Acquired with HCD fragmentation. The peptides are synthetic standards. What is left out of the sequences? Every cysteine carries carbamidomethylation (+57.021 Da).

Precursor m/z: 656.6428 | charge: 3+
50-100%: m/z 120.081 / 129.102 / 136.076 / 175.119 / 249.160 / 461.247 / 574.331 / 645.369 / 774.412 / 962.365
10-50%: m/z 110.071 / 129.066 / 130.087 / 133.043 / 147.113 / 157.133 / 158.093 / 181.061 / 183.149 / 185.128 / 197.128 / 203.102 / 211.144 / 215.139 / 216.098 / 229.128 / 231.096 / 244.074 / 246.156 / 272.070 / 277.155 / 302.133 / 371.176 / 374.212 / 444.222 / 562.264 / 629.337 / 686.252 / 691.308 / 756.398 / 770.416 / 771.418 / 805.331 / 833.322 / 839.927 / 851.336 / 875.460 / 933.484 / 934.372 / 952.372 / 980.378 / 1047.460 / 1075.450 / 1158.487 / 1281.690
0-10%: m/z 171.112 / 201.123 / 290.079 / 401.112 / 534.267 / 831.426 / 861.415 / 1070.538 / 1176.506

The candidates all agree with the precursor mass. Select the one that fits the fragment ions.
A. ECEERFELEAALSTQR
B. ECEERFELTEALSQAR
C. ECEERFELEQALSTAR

B
Matches (b and y ions) = 6 for A, 12 for B and 7 for C.

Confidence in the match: very strong
Marked peaks: 461.247 = y4 | 645.369 = y6 | 574.331 = y5 | 175.119 = y1 | 774.412 = y7 | 962.365 = b7-H2O | 120.081 = immonium F | 875.460 = y8 | 980.378 = b7 | 686.252 = b5-H2O | 133.043 = immonium C(cam) | 272.070 = b2-H2O | 157.133 = int AL-CO | 374.212 = y3 | 216.098 = int SQ | 231.096 = int TE | 756.398 = y7-H2O | 444.222 = y4-NH3 | 839.927 = y14++ | 851.336 = b6 | 203.102 = int TE-CO | 833.322 = b6-H2O | 197.128 = int LT-H2O | 158.093 = y1-NH3 | 185.128 = int AL | 215.139 = int LT | 302.133 = int TEA | 1075.450 = b8-H2O | 229.128 = y2-NH3 | 562.264 = int EERF | 246.156 = y2 | 401.112 = b3-H2O | 1176.506 = b9-H2O | 201.123 = int LS | 290.079 = b2